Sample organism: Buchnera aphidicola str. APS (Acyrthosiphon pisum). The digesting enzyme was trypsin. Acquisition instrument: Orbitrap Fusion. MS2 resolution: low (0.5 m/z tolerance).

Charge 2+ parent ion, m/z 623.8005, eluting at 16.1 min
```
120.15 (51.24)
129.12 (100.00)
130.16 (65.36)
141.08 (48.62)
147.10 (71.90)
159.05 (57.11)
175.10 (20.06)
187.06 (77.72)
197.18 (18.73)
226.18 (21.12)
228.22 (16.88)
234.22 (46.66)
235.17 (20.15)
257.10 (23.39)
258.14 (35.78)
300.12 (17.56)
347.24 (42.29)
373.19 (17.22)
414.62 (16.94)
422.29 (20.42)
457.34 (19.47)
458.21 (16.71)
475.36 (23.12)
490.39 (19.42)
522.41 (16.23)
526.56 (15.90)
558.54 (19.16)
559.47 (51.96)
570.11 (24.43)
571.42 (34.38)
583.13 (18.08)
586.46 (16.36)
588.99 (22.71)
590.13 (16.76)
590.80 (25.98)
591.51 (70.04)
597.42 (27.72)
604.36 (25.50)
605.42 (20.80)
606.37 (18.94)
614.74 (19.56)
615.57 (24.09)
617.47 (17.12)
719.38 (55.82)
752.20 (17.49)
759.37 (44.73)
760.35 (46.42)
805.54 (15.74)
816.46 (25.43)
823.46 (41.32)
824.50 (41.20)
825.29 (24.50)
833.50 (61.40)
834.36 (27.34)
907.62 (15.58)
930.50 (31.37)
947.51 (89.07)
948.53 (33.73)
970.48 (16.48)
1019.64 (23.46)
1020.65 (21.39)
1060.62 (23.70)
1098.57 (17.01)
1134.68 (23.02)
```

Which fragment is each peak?
129.12 y1-H2O
147.10 y1
159.05 a2
187.06 b2
234.22 y2
300.12 b3
347.24 y3
457.34 y4-H2O
475.36 y4
604.36 y5
614.74 precursor-H2O^2
719.38 y6
833.50 y7
834.36 y7 M+1
947.51 y8
948.53 y8 M+1
1060.62 y9

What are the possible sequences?
1. GELNNDEQLSK [99%]

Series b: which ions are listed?
b2 and b3.

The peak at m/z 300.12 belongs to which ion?
The peak at m/z 300.12 comes from b3, that is, the first 3 residues (GEL), charge 1+.

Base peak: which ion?
m/z 129.12 represents y1-H2O, namely the last residue (K), charge 1+ after loss of water.

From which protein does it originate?
Phosphoglycerate kinase (pgk, P57525), residues 118 to 128.